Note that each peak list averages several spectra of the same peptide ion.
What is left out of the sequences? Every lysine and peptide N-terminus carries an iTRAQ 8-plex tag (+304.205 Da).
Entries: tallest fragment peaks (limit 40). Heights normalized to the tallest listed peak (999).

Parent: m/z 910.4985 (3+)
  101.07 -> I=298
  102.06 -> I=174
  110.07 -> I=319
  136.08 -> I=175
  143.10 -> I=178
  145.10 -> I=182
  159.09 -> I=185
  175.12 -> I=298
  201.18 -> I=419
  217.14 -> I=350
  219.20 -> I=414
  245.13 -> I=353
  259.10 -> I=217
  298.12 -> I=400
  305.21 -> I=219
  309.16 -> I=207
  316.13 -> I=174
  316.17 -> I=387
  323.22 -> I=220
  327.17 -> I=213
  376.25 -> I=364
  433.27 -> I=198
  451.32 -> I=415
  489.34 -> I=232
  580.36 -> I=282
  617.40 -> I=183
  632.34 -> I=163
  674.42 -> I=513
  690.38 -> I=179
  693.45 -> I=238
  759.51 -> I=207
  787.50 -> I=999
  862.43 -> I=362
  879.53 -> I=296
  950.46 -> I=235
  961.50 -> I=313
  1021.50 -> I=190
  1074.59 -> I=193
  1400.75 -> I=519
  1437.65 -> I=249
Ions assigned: {"y1 +R": 175.12, "y5": 632.34, "y7 +TE": 862.43, "y8 +V": 961.50, "y9 +L": 1074.59, "y12 +PTQ": 1400.75, "b1 +A": 376.25, "b2 +I": 489.34, "b3 +Q": 617.40, "b4 +G": 674.42, "b5 +L": 787.50, "a5": 759.51, "internal PMS-H2O": 298.12, "internal QPT-H2O": 309.16, "internal PMS": 316.13, "internal QPT": 327.17, "Imm-Q": 101.07, "Imm-E": 102.06, "cleaved tag": 305.21}
Possible identities:
  AIQGLPMSVQPTQLVTETLNER | firm
PTMs: only the fixed ones; Chemical formula: C111[13C]7H201N32[15N]O38S; Calculated mass: 2728.4736 Da; Source protein: Chromosome partition protein MukB (mukB, P22523); Protein positions: 122-143; Organism: Escherichia coli; Residues whose order the peaks leave open: P6-Q10, P11-Q13, T16-E17, T18-E21

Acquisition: Origin (species): Escherichia coli. Spectra were acquired by HCD fragmentation.